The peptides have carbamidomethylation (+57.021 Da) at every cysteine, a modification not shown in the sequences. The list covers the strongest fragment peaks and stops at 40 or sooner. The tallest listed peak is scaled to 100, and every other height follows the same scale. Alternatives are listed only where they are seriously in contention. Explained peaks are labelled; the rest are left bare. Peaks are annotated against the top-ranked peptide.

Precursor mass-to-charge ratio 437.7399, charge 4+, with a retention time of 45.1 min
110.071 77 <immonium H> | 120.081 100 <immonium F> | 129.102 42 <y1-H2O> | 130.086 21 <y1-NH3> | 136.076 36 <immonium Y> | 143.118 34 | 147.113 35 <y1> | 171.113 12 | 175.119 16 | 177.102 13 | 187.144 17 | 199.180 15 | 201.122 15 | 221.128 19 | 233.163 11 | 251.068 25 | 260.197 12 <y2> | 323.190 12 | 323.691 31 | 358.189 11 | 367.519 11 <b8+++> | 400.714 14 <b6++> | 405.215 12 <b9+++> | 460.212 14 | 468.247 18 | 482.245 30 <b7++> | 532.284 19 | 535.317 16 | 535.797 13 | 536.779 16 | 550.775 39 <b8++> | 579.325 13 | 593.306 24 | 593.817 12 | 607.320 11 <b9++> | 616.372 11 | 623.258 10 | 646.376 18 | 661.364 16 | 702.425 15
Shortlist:
1. RRLENMYHLFQLK [near certain, 99%]
Elemental formula: C79H126N24O19S
Mass error: -2.7 ppm
Share of listed intensity explained: 50%
Cleavages seen: 6 of 12
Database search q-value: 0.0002
Source protein: Spectrin beta chain, erythrocytic (Sptb, P15508)
Residues: 1676-1688
Protein's organism: Mus musculus
Neutral mass: 1746.930 Da

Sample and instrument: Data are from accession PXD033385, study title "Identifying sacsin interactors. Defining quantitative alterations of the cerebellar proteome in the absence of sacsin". Species listed for the study: Homo sapiens and Mus musculus. The sample: strain: C57BL/6; material: cerebellum; genotype: wild type; extract: whole tissue lysate (8 M urea); method: Orbitrap Exploris 480. Proteolysis was carried out with trypsin. Fragmentation type: HCD.